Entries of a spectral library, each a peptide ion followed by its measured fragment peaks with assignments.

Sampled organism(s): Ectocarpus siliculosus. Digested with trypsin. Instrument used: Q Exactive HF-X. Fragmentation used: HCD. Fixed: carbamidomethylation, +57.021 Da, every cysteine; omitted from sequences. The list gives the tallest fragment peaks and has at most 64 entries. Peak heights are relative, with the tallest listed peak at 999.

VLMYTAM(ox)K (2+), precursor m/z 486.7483
70.066 152
72.082 999 immonium V
74.061 54 immonium T
84.045 52
84.081 168 immonium K-NH3
86.097 694 immonium L/I
101.072 49
102.056 58
104.053 64 immonium M
110.072 80
120.081 119
129.102 316 y(1)-H2O
130.087 94 y(1)-NH3
136.076 262 immonium Y
138.055 35
143.118 104
147.113 203 y(1)
155.081 43 int TA-H2O
157.134 57
159.077 41
169.098 93
171.113 64
173.093 63 int TA
175.119 143
182.130 37
185.165 452 a(2)
187.108 164
187.144 42
201.087 54
201.124 60
210.124 37
213.160 207 b(2)
215.103 174
215.138 70
215.387 58
219.080 49 int AM(ox)
221.128 132
243.134 61
249.124 86
260.197 42
269.015 71
286.141 35
294.148 54 y(2)
310.176 190
365.184 48 y(3)
373.185 71
402.234 38 y(4)-CH4SO
425.204 37
466.234 53 y(4)
500.281 35
539.290 36
565.301 68 y(5)-CH4SO
626.272 64
629.296 78 y(5)
659.343 36
692.357 36
693.362 53
696.340 117 y(6)-CH4SO
725.343 39
757.360 75
760.338 113 y(6)
808.389 79
809.406 38
872.387 77
Conf.: 99%

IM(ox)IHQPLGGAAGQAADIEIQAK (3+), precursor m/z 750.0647
159.091 205
175.119 206
176.020 204
186.087 374 int GQ
199.144 314
202.108 258
218.150 217 y(2)
243.133 148 int IE
249.160 202
257.124 350 int AGQ
312.228 232
329.181 165 y(3)-NH3
346.208 329 y(3)
369.188 162
431.710 705
449.192 143
459.293 343 y(4)
460.220 329
482.260 321 b(9)^2
503.778 314
511.269 152 b(4)
516.253 186
517.776 467 b(10)^2
553.295 237 b(11)^2
585.278 144
588.336 431 y(5)
590.320 170
612.251 244
639.329 567 b(5)
645.834 143 b(13)^2
676.285 454
681.355 206 b(14)^2
686.358 155
701.421 360 y(6)
706.349 195
711.324 164
732.352 166
736.426 149
741.381 172
761.380 138
765.360 323
789.371 360
811.411 245
816.448 671 y(7)
826.459 148
849.468 259 b(7)
850.438 142
858.391 199
861.398 210
862.411 889
887.484 999 y(8)
890.415 549
918.426 561
958.521 828 y(9)
963.509 306 b(9)
1034.546 508 b(10)
1069.541 150
1073.396 163
1074.403 292
1087.510 158
1105.584 268 b(11)
1143.599 334 y(11)
1162.603 194 b(12)
1300.621 155
Conf.: 99%

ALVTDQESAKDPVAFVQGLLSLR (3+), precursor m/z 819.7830
169.133 106
173.128 132
175.119 374 y(1)
185.129 355 b(2)
187.071 172
187.107 214
197.128 162
201.123 278
215.103 225
215.139 144
219.114 110
229.119 134
233.165 195
283.144 137
284.196 177 b(3)
302.288 170
334.139 416
362.167 208
375.236 218 y(3)
476.243 158
488.319 184 y(4)
569.342 528
658.430 603 y(6)
682.359 140
701.323 137
713.859 999
755.355 145
769.451 130 y(7)-NH3
786.486 663 y(7)
787.353 252
787.893 107
814.404 169
821.400 127
875.377 130
885.556 355 y(8)
886.546 129
942.494 143
961.474 194
1032.640 265 y(9)
1033.614 141
1049.438 234
1075.552 155
1077.406 140
1087.574 227 y(20)^2
1088.564 132
1095.417 167
1101.542 318
1102.531 153
1103.669 343 y(10)
1104.646 188
1108.517 111
1136.481 222
1137.103 116 y(21)^2
1158.580 223 b(11)
1159.555 140
1165.535 364
1175.483 143
1193.494 747
1278.606 106
1299.767 173 y(12)
1306.584 239
1378.578 106
1425.697 128 b(14)
1426.705 362
Conf.: 99%

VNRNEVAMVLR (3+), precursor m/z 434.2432
98.985 116
101.071 137
102.056 120 immonium E
102.092 162
104.053 101 immonium M
120.081 401
123.117 304
127.087 103
129.102 301
130.087 96
136.076 154
143.118 103
147.113 146
159.077 147
172.072 150
173.128 211
175.092 107
175.119 541 y(1)
185.165 144
187.071 159
187.144 913
197.129 233
201.123 168
202.107 467
210.950 92
215.139 155
230.078 385
234.177 97
271.177 135 y(2)-NH3
284.185 159
284.685 166
287.099 167
288.203 172 y(2)
293.160 183
307.157 179 b(5)^2
312.714 129
334.180 136
334.727 999
342.693 344
384.736 312
387.272 370 y(3)
409.257 99
444.776 334
469.258 119
484.260 121 b(4)
485.287 123
493.254 192
514.237 165 int NRNE
518.313 527 y(4)
537.808 257
540.294 156
542.792 118
585.305 102
585.396 211
589.349 985 y(5)
601.327 348 y(10)^2
613.305 761 b(5)
627.324 355
628.415 103
685.391 153
712.372 136 b(6)
755.387 133
783.412 110 b(7)
884.454 101
Conf.: 99%